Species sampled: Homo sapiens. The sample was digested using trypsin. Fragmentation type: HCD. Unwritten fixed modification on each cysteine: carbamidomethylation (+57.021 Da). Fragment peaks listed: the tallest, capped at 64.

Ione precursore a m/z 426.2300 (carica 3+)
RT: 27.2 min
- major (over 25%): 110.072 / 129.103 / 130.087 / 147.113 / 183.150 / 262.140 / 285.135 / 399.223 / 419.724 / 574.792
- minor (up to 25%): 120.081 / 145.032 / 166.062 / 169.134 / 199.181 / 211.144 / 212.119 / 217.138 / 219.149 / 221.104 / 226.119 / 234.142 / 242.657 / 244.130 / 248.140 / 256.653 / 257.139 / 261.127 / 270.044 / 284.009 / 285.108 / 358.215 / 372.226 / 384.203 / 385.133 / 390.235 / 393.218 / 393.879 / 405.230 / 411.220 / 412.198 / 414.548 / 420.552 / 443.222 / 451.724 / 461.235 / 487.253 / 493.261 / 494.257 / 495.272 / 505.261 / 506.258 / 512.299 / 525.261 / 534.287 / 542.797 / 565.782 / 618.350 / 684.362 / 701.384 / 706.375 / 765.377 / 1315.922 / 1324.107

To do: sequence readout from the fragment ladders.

The uncharged mass of the precursor at m/z 426.2300 (3+) is 1275.668 Da.

y series, C-terminal end first, starting from the mass of water plus a proton (19.018):
y1 147.113: +128.095 = K
y2 262.140: +115.027 = D
y3 390.235: +128.095 = K
y4 505.261: +115.026 = D
y5 618.350: +113.089 = L/I
y6 765.377: +147.027 = M(+15.99)
Between the last y ion and the whole peptide (MH+): 511.30 = an unread stretch

Combined: [gap 511.30]M[Oxidation]LDKDK. These steps give only the mass of each gap. Each L may be isoleucine.

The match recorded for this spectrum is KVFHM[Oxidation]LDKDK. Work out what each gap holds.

511.30: KVFH, 511.291 by calculation
Peptide mass: 1275.665 Da (calculated).

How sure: 99%
Explained peaks:
- 147.113: y1
- 262.140: y2
- 390.235: y3
- 505.261: y4
- 618.350: y5
- 765.377: y6
- 451.724: y7^2
- 525.261: y8^2
- 574.792: y9^2
- 512.299: b4
- 256.653: b4^2
- 565.782: b9^2
- 129.103: y1-H2O
- 130.087: y1-NH3
- 244.130: y2-H2O
- 372.226: y3-H2O
- 487.253: y4-H2O
- 701.384: y6-CH4SO
- 419.724: y7-CH4SO^2
- 493.261: y8-CH4SO^2
- 542.797: y9-CH4SO^2
- 211.144: b2-NH3
- 358.215: b3-NH3
- 495.272: b4-NH3
- 248.140: b4-NH3^2
- 420.552: precursor-NH3^3
- 257.139: FH-CO internal
- 261.127: M[Oxidation]L internal
- 285.135: FH internal
- 384.203: VFH internal
- 110.072: imm(H)
- 120.081: imm(F)